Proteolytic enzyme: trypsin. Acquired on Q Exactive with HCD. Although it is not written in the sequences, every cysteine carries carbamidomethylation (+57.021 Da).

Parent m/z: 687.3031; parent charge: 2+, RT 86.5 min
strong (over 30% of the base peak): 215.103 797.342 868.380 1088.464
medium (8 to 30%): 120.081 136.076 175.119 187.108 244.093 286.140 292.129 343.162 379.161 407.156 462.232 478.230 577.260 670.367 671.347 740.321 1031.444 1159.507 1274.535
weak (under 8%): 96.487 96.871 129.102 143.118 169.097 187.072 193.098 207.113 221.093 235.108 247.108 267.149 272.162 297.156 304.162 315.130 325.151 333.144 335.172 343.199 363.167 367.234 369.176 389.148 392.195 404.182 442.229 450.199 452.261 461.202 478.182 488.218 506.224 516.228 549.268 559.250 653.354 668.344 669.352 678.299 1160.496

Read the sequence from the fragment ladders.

From precursor m/z 687.3031 and charge 2+, the neutral mass comes to 1372.592 Da.

y series, C-terminal end first, starting from the mass of water plus a proton (19.018):
y1 175.119: +156.101 = R
y2 304.162: +129.043 = E
y4 462.232: +158.070 = a gap that may be A + S, or G + T (this step gives no order)
y6 740.321: +278.089 = a gap that may be D + Y, or F + M, or M + M(+15.99) (this step gives no order)
y? 868.380: +128.059 = a gap that may be Q, or A + G (this step gives no order)
y? 1031.444: +163.064 = Y
y? 1088.464: +57.020 = G
y? 1159.507: +71.043 = A
y? 1274.535: +115.028 = D
From the last y ion to the whole peptide (MH+): 99.06 = V

b series, N-terminal end first, starting from the mass of a proton (1.007):
b2 215.103: +214.096 = a gap that may be D + V (this step gives no order)
b3 286.140: +71.037 = A
b4 343.162: +57.022 = G
b5 506.224: +163.062 = Y
b6 577.260: +71.036 = A
b8 797.342: +220.082 = a gap that may be G + Y (this step gives no order)

Between the cleavages of b 577.260 and y 740.321, by the precursor mass: 57.03 = G
Between the cleavages of b 797.342 and y 740.321, by the precursor mass: 163.06 = Y
Between the cleavages of b 797.342 and y 462.232, by the precursor mass: 115.03 = D

Putting the steps together: VDAGYAGYD(158.070 Da)ER. This is not a full sequence.

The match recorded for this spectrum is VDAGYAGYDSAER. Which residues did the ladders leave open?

- SA: calculated 158.069, observed 158.070
Peptide mass: 1372.590 Da (calculated).

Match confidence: 99%
Ion assignments: 136.076 [immonium Y], 175.119 [y1+], 187.072 [internal DA], 187.108 [a2+], 193.098 [internal GY-CO], 207.113 [internal YA-CO], 215.103 [b2+], 221.093 [internal GY], 235.108 [internal YA], 244.093 [internal DAG], 286.140 [b3+], 292.129 [internal AGY], 304.162 [y2+], 325.151 [b4-H2O+], 343.162 [b4+], 363.167 [internal AGYA], 407.156 [internal DAGY], 462.232 [y4+], 478.230 [a5+], 488.218 [b5-H2O+], 506.224 [b5+], 516.228 [y9++], 549.268 [a6+], 559.250 [b6-H2O+], 577.260 [b6+], 678.299 [p-H2O++], 740.321 [y6+], 797.342 [b8+], 868.380 [y8+], 1031.444 [y9+], 1088.464 [y10+], 1159.507 [y11+], 1274.535 [y12+]